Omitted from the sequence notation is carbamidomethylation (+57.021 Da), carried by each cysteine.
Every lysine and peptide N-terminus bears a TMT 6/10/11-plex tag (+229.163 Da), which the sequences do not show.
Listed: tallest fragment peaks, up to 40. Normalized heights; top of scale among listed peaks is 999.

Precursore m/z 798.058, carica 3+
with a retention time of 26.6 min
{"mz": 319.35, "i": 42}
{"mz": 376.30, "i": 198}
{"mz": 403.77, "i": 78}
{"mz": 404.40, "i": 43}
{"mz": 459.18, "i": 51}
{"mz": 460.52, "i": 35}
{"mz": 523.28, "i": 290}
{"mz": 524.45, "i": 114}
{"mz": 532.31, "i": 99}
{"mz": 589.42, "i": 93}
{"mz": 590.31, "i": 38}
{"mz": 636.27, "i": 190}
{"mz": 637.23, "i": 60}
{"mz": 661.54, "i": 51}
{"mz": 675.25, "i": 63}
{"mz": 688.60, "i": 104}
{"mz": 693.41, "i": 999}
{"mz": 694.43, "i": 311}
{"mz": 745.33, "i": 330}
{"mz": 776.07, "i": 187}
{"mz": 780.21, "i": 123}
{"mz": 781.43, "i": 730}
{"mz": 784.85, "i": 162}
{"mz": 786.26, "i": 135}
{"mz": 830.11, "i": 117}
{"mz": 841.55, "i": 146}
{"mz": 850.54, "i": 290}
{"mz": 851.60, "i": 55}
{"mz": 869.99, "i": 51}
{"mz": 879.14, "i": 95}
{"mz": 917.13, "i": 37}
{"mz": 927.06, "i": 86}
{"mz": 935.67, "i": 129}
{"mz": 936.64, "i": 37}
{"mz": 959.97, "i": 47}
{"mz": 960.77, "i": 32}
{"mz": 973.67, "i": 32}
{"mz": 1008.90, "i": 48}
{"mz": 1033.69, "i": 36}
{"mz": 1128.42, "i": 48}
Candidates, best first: {"SSGAGGGS(ph)GSGGSGSGGLIGLM(ox)K": "50%", "SSGAGGGSGS(ph)GGSGSGGLIGLM(ox)K": "25%", "SSGAGGGSGSGGS(ph)GSGGLIGLM(ox)K": "10%", "SSGAGGGSGSGGSGS(ph)GGLIGLM(ox)K": "10%"}
The fragments leave the site open.
From protein: E3 ubiquitin-protein ligase CBL (CBL, P22681); Position in protein: 8-30
Peak labels, assuming the first: 376.30 (y1), 403.77 (y5^2), 460.52 (y6^2), 523.28 (y2), 524.45 (y2 M+1), 532.31 (b4), 589.42 (b5 or y10^2), 636.27 (y3), 637.23 (y3 M+1), 661.54 (y12^2), 688.60 (b17-H3PO4^2), 693.41 (y4), 694.43 (y4 M+1), 745.33 (b18-H3PO4^2), 784.85 (b18-H2O^2), 830.11 (b20-H3PO4^2), 841.55 (b19-H2O^2), 850.54 (b19^2), 869.99 (b20-H2O^2), 879.14 (b20^2), 935.67 (b21^2), 959.97 (b22-H3PO4^2), 1008.90 (b22^2), 1033.69 (y8), 1128.42 (b12)

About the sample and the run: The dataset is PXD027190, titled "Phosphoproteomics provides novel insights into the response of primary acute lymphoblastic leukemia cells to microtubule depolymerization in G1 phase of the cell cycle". organism=Homo sapiens. The sample: strain: ALL-5 primary acute lymphoblastic leukemia cells; material: cells (G1 phase, elutriated); health: acute lymphoblastic leukemia; medium: Iscove's Modified Dulbecco's Medium with supplements; extract: phosphopeptide enriched (TiO2 and Fe-NTA). For digestion, trypsin was used. Instrument | Orbitrap Fusion Lumos. Low-resolution MS/MS; allow 0.5 m/z on fragment masses.